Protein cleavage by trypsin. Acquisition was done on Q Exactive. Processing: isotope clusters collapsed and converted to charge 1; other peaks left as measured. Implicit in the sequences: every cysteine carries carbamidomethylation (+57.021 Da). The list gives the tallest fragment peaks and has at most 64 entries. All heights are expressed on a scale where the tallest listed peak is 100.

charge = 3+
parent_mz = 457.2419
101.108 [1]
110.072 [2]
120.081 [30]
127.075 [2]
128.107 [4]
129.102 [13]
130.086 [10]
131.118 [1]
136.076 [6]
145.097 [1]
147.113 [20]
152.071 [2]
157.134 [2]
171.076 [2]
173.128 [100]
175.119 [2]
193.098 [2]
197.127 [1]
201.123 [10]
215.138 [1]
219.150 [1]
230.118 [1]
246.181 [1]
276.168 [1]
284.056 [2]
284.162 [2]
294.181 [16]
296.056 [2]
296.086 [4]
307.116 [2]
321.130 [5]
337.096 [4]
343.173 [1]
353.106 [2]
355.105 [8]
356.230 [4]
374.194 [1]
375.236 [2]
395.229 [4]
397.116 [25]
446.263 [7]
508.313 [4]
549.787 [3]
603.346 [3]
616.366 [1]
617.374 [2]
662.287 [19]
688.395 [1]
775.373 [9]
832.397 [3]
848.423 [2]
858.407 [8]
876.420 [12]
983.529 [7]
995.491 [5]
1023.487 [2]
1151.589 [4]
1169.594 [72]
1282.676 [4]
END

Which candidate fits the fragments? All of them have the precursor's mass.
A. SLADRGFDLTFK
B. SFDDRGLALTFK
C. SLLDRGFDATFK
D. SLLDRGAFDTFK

Answer: A, SLADRGFDLTFK. Ion matches (b and y): 10 for A, 6 for B, 6 for C and 6 for D.

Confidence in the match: high, 99%
Peak assignments:
  101.108 immonium K
  120.081 immonium F
  129.102 y1-18
  130.086 y1-17
  147.113 y1
  173.128 a2
  197.127 internal LT-18
  201.123 b2
  215.138 internal LT
  276.168 y2-18
  294.181 y2
  343.173 internal ADR
  374.194 b7^2+
  395.229 y3
  508.313 y4
  549.787 y9^2+
  983.529 y8
  1151.589 y10-18
  1169.594 y10
  1282.676 y11